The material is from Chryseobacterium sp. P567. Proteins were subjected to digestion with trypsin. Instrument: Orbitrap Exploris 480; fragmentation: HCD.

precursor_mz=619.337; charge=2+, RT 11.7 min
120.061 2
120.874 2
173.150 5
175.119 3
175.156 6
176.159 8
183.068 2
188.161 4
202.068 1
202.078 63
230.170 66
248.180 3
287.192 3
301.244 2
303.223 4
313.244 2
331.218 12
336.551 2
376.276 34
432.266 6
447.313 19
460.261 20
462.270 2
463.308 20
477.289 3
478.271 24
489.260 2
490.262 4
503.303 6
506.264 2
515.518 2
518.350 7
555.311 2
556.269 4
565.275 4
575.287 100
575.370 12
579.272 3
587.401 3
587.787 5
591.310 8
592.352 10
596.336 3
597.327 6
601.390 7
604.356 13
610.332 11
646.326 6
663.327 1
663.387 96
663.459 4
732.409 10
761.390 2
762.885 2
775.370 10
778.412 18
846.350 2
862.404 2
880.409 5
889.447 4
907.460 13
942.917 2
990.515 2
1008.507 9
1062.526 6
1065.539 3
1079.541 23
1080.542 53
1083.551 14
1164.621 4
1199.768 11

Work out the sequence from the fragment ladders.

The precursor ion at m/z 619.337 carries charge 2+, so its neutral mass is 1236.659 Da.

y series, reading in from the C-terminus, initial value water plus a proton (19.018):
y1 376.276: +357.258 = K(+229.16)
y2 463.308: +87.032 = S
y3 592.352: +129.044 = E
y4 663.387: +71.035 = A
y5 778.412: +115.025 = maybe D
y6 907.460: +129.048 = E
Delta mass, final y ion to intact peptide (MH+): 330.21 = T with the terminal +229.16

b series (read from the N-terminus; start 1.007, a proton):
b1 331.218: +330.211 = T with the terminal +229.16
b2 460.261: +129.043 = E
b3 575.287: +115.026 = maybe D
b4 646.326: +71.039 = A
b5 775.370: +129.044 = E
b6 862.404: +87.034 = S
The gap from the last b ion to the whole peptide (MH+, less water) is 357.25, which corresponds to K(+229.16)

That gives [+229.1629]-TE<115.026>AESK[+229.1629]; these steps do not settle the rest.

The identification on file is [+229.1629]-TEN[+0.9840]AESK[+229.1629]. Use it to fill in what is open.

115.026 Da is N[+0.9840], whose residues add up to 115.027.
Calculated mass 1236.660 Da; observed 1236.659 Da.

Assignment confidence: high
Assignments: 376.276: y1; 463.308: y2; 592.352: y3; 663.387: y4; 778.412: y5; 907.460: y6; 331.218: b1; 460.261: b2; 575.287: b3; 646.326: b4; 775.370: b5; 862.404: b6; 761.390: y5-NH3; 889.447: y6-H2O; 303.223: a1; 432.266: a2; 610.332: p-H2O^2; 230.170: whole tag